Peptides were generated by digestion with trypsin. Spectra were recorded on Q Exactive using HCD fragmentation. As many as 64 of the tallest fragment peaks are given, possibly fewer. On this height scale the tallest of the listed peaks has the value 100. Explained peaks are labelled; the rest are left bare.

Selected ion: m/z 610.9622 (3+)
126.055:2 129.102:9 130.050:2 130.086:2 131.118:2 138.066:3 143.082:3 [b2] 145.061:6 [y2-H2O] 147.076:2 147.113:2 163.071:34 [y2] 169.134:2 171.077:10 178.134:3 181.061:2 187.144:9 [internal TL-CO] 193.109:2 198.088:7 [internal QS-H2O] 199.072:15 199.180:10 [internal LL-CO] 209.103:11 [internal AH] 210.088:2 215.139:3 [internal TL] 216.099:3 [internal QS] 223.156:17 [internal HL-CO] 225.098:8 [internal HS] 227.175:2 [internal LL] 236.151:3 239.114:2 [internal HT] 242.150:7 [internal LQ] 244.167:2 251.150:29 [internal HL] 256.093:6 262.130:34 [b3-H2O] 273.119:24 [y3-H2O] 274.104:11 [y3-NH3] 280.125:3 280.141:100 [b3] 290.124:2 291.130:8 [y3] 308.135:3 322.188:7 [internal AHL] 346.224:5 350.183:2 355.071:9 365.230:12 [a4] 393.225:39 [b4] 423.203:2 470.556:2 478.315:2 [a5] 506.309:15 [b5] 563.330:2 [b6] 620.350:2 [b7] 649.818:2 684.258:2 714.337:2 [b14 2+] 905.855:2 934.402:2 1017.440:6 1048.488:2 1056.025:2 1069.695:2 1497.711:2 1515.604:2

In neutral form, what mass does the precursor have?
Result 1829.865 Da; calc: (m/z − 1.00728) × 3.

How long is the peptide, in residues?
It contains 18 residues.

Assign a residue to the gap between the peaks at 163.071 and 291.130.
The spacing comes out at 128.059. That corresponds to glutamine (Q), residue mass 128.059.

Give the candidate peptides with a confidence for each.
* AAHLLGGETDHSHTLQSG [99%]

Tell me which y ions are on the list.
y2 and y3.

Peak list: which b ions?
b2, b3, b4, b5, b6, b7 and b14.